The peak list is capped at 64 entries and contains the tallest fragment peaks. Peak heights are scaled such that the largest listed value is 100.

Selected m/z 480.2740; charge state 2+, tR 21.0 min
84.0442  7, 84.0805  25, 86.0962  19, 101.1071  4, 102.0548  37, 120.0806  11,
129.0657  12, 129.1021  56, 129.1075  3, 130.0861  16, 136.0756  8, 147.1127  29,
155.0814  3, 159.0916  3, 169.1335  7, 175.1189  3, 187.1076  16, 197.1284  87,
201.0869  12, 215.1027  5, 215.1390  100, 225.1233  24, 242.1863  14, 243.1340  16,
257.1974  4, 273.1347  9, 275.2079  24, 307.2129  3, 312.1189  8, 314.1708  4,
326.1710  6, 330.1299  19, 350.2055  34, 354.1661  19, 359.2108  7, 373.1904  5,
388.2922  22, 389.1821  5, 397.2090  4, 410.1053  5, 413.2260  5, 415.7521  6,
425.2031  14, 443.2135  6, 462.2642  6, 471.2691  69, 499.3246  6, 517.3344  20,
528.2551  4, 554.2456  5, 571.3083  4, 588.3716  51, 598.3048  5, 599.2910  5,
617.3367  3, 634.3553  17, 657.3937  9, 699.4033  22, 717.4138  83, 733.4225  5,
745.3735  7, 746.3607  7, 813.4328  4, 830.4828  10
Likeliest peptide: EIEAELKK (99%)
Modified residues: none
Chemical formula: C42H74N10O15
Theoretical neutral mass: 958.5335 Da
Intensity explained: 74%
Bond coverage: 7 of 7
Residues whose order the peaks leave open: none
Identified fragments: 84.0442: imm. E-H2O, 84.0805: imm. K-NH3, 86.0962: imm. L/I, 101.1071: imm. K, 102.0548: a_1+, 129.1021: y_1-H2O+, 130.0861: y_1-NH3+, 147.1127: y_1+, 201.0869: internal EA, 215.1390: a_2+, 225.1233: b_2-H2O+, 242.1863: internal LK, 243.1340: b_2+, 257.1974: y_2-H2O+, 275.2079: y_2+, 312.1189: internal EAE-H2O, 314.1708: internal IEA, 330.1299: internal EAE, 350.2055: y_6-H2O++, 354.1661: b_3-H2O+, 359.2108: y_6++, 388.2922: y_3+, 415.7521: y_7++, 425.2031: b_4-H2O+, 443.2135: b_4+, 471.2691: precursor-H2O++, 499.3246: y_4-H2O+, 517.3344: y_4+, 554.2456: b_5-H2O+, 588.3716: y_5+, 699.4033: y_6-H2O+, 717.4138: y_6+, 813.4328: b_7+

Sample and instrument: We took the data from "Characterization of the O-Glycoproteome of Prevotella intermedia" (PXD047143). Sample origin: Prevotella intermedia ATCC 25611 = DSM 20706. Conditions of this sample: strain: ATCC 25611. Cleaved with trypsin. Source instrument: Orbitrap Fusion Lumos.